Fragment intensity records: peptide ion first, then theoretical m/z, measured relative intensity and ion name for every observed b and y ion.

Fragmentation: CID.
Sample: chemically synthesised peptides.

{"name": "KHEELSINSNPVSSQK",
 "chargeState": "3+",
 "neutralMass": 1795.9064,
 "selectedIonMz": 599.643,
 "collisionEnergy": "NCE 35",
 "m_z": [225.1214,266.1612,275.1714,319.1689,323.1819,362.2034,362.6848,380.2034,395.2037,419.2269,423.7194,449.2354,476.2484,480.7409,519.7643,524.2463,537.2829,548.3038,576.7858,580.7990,625.3122,637.3304,637.3409,645.3566,674.8464,701.8622,718.3624,724.3624,759.3995,761.8784,766.3835,825.9077,834.9130,837.4465,846.4316,951.4894,960.4745,1038.5215,1073.5586,1152.5643,1160.5906],
 "y": [1,2,1,1,22,8,8,5,2,16,5,21,20,9,19,3,12,6,51,9,4,11,11,100,16,1,9,9,17,2,3,17,7,14,17,7,15,3,1,5,1],
 "label": ["y4++","b2+","y2+","b5++","y6++","y3+","b6++","y7++","b3+","b7++","y8++","y4+","b8++","y9++","b9++","b4+","y10++","y5+","b10++","y11++","b11++","b5+","y12++","y6+","b12++","y13++","b13++","b6+","y7+","b14++","y14++","b15++","y15++","b7+","y8+","b8+","y9+","b9+","y10+","b10+","y11+"]}

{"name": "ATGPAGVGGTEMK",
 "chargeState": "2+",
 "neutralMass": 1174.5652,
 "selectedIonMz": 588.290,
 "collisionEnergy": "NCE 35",
 "m_z": [173.0921,230.1135,278.1533,327.1663,361.1811,398.2034,407.1959,425.2104,455.2249,473.7368,502.2475,508.2436,552.7713,554.2933,565.2650,611.3148,622.2865,668.3362,721.3549,769.3839,778.3763,849.4135,898.4265,946.4662,1003.4877,1029.4669],
 "y": [1,1,7,1,1,5,3,1,4,23,100,2,8,13,11,3,47,1,11,1,24,3,5,6,14,5],
 "label": ["b2+","b3+","y2+","b4+","y7++","b5+","y3+","y9++","b6+","y10++","y11++","y4+","y12++","b7+","y5+","b8+","y6+","b9+","y7+","b10+","y8+","y9+","b11+","y10+","y11+","b12+"]}

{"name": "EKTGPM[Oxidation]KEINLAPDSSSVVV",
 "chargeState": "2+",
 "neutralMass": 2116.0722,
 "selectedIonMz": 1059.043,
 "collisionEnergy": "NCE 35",
 "m_z": [316.2231,359.1925,403.2551,416.2140,490.2871,513.2667,577.3192,629.3290,660.3021,664.8476,692.3461,713.3740,729.3959,788.3971,789.3989,802.9136,814.4034,851.4400,857.9194,860.4360,879.9507,901.4355,917.4397,930.4746,950.9697,973.5201,994.5221,1000.5039,1030.5238,1087.5630,1144.5667,1200.6471,1257.6508,1328.6879,1329.6897,1425.7406,1457.7845,1540.7676,1604.8199,1627.7996,1701.8728,1714.8317,1758.8943,1801.8636,1859.9419,1900.9321],
 "y": [1,1,1,1,1,1,3,4,1,3,1,1,2,3,64,1,5,4,6,34,4,17,4,4,78,8,9,100,13,4,5,2,39,70,55,1,1,13,1,1,2,1,2,1,1,1],
 "label": ["y3+","b3+","y4+","b4+","y5+","b5+","y6+","b11++","b6+","b12++","y7+","b13++","y14++","b7+","y8+","y15++","b15++","y16++","b16++","y9+","y17++","b17++","b8+","y18++","b18++","y10+","y19++","b19++","b9+","y11+","b10+","y12+","b11+","b12+","y13+","b13+","y14+","b14+","y15+","b15+","y16+","b16+","y17+","b17+","y18+","b18+"]}

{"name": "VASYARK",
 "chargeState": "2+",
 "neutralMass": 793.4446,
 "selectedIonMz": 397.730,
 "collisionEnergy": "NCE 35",
 "m_z": [147.1128,171.1128,258.1448,269.1608,303.2139,312.6768,324.6768,348.1954,374.2510,421.2082,492.2453,537.3143,624.3464,648.3464,695.3835],
 "y": [6,39,13,2,15,58,7,36,10,1,1,15,100,8,10],
 "label": ["y1+","b2+","b3+","y4++","y2+","y5++","b6++","y6++","y3+","b4+","b5+","y4+","y5+","b6+","y6+"]}

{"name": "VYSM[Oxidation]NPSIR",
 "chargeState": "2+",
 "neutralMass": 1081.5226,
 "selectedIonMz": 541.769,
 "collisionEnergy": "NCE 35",
 "m_z": [175.1190,263.1390,288.2030,293.6690,350.1711,367.1867,375.2350,410.7027,472.2878,492.2344,497.2065,586.3307,611.2494,708.3021,733.3661,795.3342,820.3982,908.4182,983.4615],
 "y": [4,20,2,1,4,1,3,26,26,26,4,18,8,1,9,1,100,4,3],
 "label": ["y1+","b2+","y2+","y5++","b3+","y6++","y3+","y7++","y4+","y8++","b4+","y5+","b5+","b6+","y6+","b7+","y7+","b8+","y8+"]}

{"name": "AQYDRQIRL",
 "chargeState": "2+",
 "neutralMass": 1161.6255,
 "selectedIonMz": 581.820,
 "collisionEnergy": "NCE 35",
 "m_z": [200.1030,265.1765,288.2030,343.2270,363.1663,400.7405,401.2871,438.2221,478.1932,482.2722,516.2727,529.3456,546.3015,634.2944,685.4468,762.3529,800.4737,875.4370,963.5370,1031.5381],
 "y": [10,1,7,100,2,7,7,1,8,5,51,15,10,7,5,6,1,14,1,1],
 "label": ["b2+","y4++","y2+","y5++","b3+","y6++","y3+","b7++","b4+","y7++","b8++","y4+","y8++","b5+","y5+","b6+","y6+","b7+","y7+","b8+"]}

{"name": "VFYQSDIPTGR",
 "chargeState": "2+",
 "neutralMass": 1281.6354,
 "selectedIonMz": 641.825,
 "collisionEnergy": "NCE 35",
 "m_z": [232.1404,247.1441,333.1881,373.1956,410.2074,430.2408,437.2249,518.7565,538.2660,543.3250,592.2908,625.2980,658.3519,740.3250,745.3839,853.4091,873.4424,950.4618,1036.5059,1051.5095,1108.5310,1183.5742],
 "y": [1,9,2,1,6,100,1,34,9,13,4,6,13,10,31,53,16,1,23,1,1,1],
 "label": ["y2+","b2+","y3+","y7++","b3+","y4+","y8++","y9++","b4+","y5+","y10++","b5+","y6+","b6+","y7+","b7+","y8+","b8+","y9+","b9+","b10+","y10+"]}

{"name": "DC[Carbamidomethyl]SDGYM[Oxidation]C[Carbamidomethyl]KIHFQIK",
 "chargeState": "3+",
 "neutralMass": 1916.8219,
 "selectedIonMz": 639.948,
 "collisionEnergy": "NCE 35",
 "m_z": [260.1969,268.1656,276.0649,336.6950,363.0969,388.2554,393.2371,457.2845,478.1238,535.1453,535.3239,537.2999,567.1885,610.8176,672.3828,692.2599,692.3492,698.2086,720.8600,765.7941,778.3734,785.4669,821.8895,829.8234,845.2440,886.3655,901.9048,913.5618,1005.2747,1073.5924,1133.3696,1220.6278,1246.4537,1383.5126,1383.6912],
 "y": [1,1,8,1,1,1,1,1,3,4,4,2,1,4,3,5,5,1,31,1,27,1,100,1,1,4,1,1,1,1,1,1,1,1,1],
 "label": ["y2+","y4++","b2+","y5++","b3+","y3+","y6++","y7++","b4+","b5+","y4+","y8++","b9++","y9++","y5+","b11++","y10++","b6+","y11++","b12++","y12++","y6+","y13++","b13++","b7+","b14++","y14++","y7+","b8+","y8+","b9+","y9+","b10+","b11+","y10+"]}